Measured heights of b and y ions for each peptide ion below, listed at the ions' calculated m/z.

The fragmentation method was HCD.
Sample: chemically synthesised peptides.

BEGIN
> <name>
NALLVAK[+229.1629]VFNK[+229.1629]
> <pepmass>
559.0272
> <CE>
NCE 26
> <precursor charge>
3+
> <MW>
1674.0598
mass/charge|Relative intensity|assignment
186.087|18|b2
299.171|66|b3
376.276|16|y1
412.255|31|b4
470.313|22|b7^2
490.319|37|y2
511.324|15|b5
519.847|9|b8^2
547.360|32|y5^2
582.361|10|b6
582.879|84|y6^2
632.413|100|y7^2
637.387|61|y3
688.955|94|y8^2
736.456|30|y4
745.497|29|y9^2
END

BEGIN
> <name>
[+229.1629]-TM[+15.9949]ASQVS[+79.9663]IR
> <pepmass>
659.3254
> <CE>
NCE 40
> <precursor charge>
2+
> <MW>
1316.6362
mass/charge|Relative intensity|assignment
175.119|100|y1
288.203|50|y2
331.218|41|b1
478.253|9|b2
549.290|13|b3
636.322|11|b4
764.381|16|b5
863.449|5|b6
END

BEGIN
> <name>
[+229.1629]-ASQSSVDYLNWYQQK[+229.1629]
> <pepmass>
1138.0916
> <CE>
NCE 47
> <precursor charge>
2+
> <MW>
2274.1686
mass/charge|Relative intensity|assignment
301.207|100|b1
376.276|51|y1
388.239|70|b2
504.334|22|y2
516.298|60|b3
603.330|45|b4
632.393|11|y3
690.362|52|b5
789.430|13|b6
795.456|8|y4
904.457|100|b7
1067.521|13|b8
1180.605|3|b9
END

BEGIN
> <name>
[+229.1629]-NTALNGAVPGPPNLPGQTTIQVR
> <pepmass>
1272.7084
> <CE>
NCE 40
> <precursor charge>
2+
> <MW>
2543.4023
mass/charge|Relative intensity|assignment
175.119|28|y1
274.187|5|y2
344.213|50|b1
402.246|9|y3
445.261|65|b2
515.330|12|y4
516.298|100|b3
616.378|9|y5
629.382|55|b4
710.899|5|y13^2
717.425|6|y6
743.425|43|b5
800.446|79|b6
845.484|12|y7
871.484|89|b7
902.505|5|y8
970.552|37|b8
999.558|52|y9
1112.642|9|y10
1226.685|3|y11
1323.738|7|y12
1420.791|12|y13
1477.812|5|y14
1574.865|56|y15
1673.933|4|y16
1744.970|3|y17
1801.992|6|y18
END

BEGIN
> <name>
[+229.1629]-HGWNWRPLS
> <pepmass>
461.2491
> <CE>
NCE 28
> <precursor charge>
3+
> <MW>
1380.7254
mass/charge|Relative intensity|assignment
106.050|28|y1
110.071|2|H immonium
184.118|33|b1^2
212.629|13|b2^2
219.134|3|y2
305.669|100|b3^2
316.187|20|y3
329.687|3|y5^2
362.690|59|b4^2
367.229|52|b1
386.709|3|y6^2
424.251|91|b2
472.288|43|y4
479.748|1|y7^2
533.780|37|b6^2
610.330|17|b3
638.849|24|b8^2
658.367|59|y5
724.373|16|b4
772.410|74|y6
910.452|1|b5
958.489|2|y7
1015.511|2|y8
END

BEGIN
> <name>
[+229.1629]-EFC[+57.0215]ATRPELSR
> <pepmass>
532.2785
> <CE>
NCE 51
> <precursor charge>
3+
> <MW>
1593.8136
mass/charge|Relative intensity|assignment
175.119|75|y1
262.151|14|y2
301.169|3|y5^2
359.213|100|b1
375.235|32|y3
379.219|1|y6^2
465.262|2|y8^2
497.753|3|b6^2
504.278|14|y4
506.281|53|b2
545.277|1|y9^2
546.279|1|b7^2
601.330|47|y5
610.800|4|b8^2
666.312|31|b3
737.349|10|b4
838.397|3|b5
END

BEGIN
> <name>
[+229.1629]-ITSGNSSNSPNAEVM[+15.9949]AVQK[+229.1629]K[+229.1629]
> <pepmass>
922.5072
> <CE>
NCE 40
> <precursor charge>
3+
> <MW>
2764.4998
mass/charge|Relative intensity|assignment
343.254|100|b1
376.276|81|y1
431.300|10|y3^2
444.302|51|b2
480.834|19|y4^2
516.352|17|y5^2
531.334|41|b3
588.355|46|b4
702.398|92|b5
733.534|41|y2
739.444|7|y9^2
789.430|61|b6
861.592|70|y3
876.462|55|b7
960.661|42|y4
990.505|92|b8
1031.698|42|y5
1077.537|94|b9
1178.733|8|y6
1288.633|15|b11
1359.670|16|b12
1488.713|12|b13
END

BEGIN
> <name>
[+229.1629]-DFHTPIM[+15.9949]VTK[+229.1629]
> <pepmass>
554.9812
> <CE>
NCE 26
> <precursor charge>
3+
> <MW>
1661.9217
mass/charge|Relative intensity|assignment
315.166|11|b3^2
345.197|5|b1
362.217|11|y4^2
365.690|21|b4^2
376.276|16|y1
467.286|100|y6^2
470.758|32|b6^2
477.323|37|y2
517.810|26|y7^2
544.276|37|b7^2
576.392|32|y3
593.810|16|b8^2
629.324|26|b3
723.427|37|y4
730.372|53|b4
933.564|11|y6
END

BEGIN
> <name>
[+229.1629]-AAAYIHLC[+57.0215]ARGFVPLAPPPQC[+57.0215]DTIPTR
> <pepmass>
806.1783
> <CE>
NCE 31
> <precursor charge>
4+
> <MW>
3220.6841
mass/charge|Relative intensity|assignment
175.119|23|y1
301.207|16|b1
372.244|15|b2
373.219|27|y3
428.748|15|b6^2
443.282|26|b3
452.918|2|b10^3
471.926|3|b11^3
485.290|3|b7^2
486.303|7|y4
495.737|3|y8^2
520.948|18|b12^3
544.264|31|y9^2
553.971|20|b13^3
565.305|6|b8^2
586.322|16|b14^3
587.351|38|y5
592.790|100|y10^2
600.823|3|b9^2
606.345|39|b4
624.017|4|b15^3
641.316|20|y11^2
678.874|7|b10^2
702.378|12|y6
707.385|8|b11^2
719.429|32|b5
780.919|62|b12^2
781.903|18|y14^2
789.408|2|y21^3
END

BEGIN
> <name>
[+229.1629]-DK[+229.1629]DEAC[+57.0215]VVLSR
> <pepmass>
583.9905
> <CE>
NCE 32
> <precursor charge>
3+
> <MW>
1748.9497
mass/charge|Relative intensity|assignment
175.119|30|y1
262.151|5|y2
345.197|15|b1
351.731|5|b2^2
375.235|5|y3
409.245|100|b3^2
473.766|35|b4^2
509.284|17|b5^2
573.372|5|y5
589.300|40|b6^2
638.834|61|b7^2
688.368|73|b8^2
703.387|32|y10^2
733.403|7|y6
744.910|24|b9^2
788.426|33|b10^2
804.440|18|y7
933.482|45|y8
1048.509|4|y9
END

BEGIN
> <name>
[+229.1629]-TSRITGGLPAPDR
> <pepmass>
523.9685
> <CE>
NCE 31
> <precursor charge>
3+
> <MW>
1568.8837
mass/charge|Relative intensity|assignment
175.119|100|y1
278.148|20|y5^2
287.679|16|b3^2
331.218|2|b1
344.221|2|b4^2
387.199|9|y3
394.745|2|b5^2
418.250|1|b2
423.256|2|b6^2
451.766|7|b7^2
458.236|4|y4
508.309|26|b8^2
555.289|44|y5
556.835|13|b9^2
592.353|49|b10^2
620.344|2|y12^2
668.373|2|y6
698.393|88|b12^2
725.394|3|y7
782.416|7|y8
883.463|5|y9
902.526|1|b7
996.547|4|y10
1015.610|6|b8
1183.700|1|b10
1239.680|1|y12
END